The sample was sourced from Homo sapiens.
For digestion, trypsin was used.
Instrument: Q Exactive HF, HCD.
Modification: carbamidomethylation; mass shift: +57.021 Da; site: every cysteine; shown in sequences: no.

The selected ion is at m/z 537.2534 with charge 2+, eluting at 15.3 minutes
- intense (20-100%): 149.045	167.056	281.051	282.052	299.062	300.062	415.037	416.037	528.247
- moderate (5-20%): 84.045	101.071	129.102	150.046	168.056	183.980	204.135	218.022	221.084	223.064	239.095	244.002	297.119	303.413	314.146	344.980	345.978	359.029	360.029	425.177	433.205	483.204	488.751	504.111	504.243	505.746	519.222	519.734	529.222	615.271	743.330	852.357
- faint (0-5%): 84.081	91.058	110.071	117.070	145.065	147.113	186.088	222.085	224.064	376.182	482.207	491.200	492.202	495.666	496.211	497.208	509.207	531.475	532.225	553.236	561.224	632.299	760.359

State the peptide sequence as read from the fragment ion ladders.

The neutral mass is 1072.492 Da for the 2+ precursor at m/z 537.2534.

The y-ion series, read from the C-terminus, with a start of 19.018 (water plus a proton):
y1 147.113: +128.095 = K
y2 204.135: +57.022 = G
y4 376.182: +172.047 = perhaps D + G (order unknown)
y5 433.205: +57.023 = G
y6 504.243: +71.038 = A
y7 632.299: +128.056 = Q
y8 760.359: +128.060 = Q
Beyond the last y ion, up to the whole peptide (MH+): 313.14 = a stretch of undetermined residues

b ions read from the N-terminal end; the starting point is a proton (1.007):
b2 186.088: +185.081 = perhaps A + N, or G + Q (order unknown)
b3 314.146: +128.058 = Q

The steps fix [185.081]QQQAG[172.047]GK, where a mass stands for residues that they leave open.

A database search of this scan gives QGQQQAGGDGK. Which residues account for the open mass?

QG accounts for the 185.081 gap (calc. 185.080).
GD accounts for the 172.047 gap (calc. 172.048).
Total: 1072.490 Da calculated, 1072.492 Da from the precursor.

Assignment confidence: 0.99
Identified fragments:
  147.113 y1
  204.135 y2
  376.182 y4
  433.205 y5
  504.243 y6
  632.299 y7
  760.359 y8
  186.088 b2
  314.146 b3
  129.102 y1-18
  615.271 y7-17
  743.330 y8-17
  297.119 b3-17
  425.177 b4-17
  553.236 b5-17
  852.357 b9-18
  101.071 a1
  528.247 parent-18^2
  84.045 immonium Q-17
  84.081 immonium K-17